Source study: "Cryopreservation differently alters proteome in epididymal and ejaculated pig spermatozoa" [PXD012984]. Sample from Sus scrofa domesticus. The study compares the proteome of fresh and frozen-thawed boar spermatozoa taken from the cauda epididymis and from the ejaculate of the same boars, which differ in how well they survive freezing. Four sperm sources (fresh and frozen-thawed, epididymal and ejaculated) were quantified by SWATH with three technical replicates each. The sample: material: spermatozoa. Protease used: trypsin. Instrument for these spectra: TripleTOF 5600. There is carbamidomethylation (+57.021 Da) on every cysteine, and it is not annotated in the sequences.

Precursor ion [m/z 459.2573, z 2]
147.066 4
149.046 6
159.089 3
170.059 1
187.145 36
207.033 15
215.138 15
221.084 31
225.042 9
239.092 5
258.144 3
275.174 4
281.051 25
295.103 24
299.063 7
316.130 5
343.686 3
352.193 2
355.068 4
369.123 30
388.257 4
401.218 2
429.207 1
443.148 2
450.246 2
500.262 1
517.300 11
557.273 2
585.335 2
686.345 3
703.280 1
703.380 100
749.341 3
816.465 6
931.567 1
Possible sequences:
#1 TLWEIQK, confident, 99%
Chemical formula: C43H68N10O12; Calculated mass: 916.5018 Da; Precursor error: -1.9 ppm; Explained intensity: 51%; Cleavages seen: 5 of 6; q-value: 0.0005; Protein: L-lactate dehydrogenase (LDHAL6B, A0A0K0KW08); Neutral mass: 916.500 Da
Annotation: a2 187.145 | b2 215.138 | y2-NH3 258.144 | y2 275.174 | int(WE) 316.130 | y5 2+ 352.193 | y3 388.257 | b3 401.218 | y4 517.300 | int(WEIQ) 557.273 | y5 703.380 | y6 816.465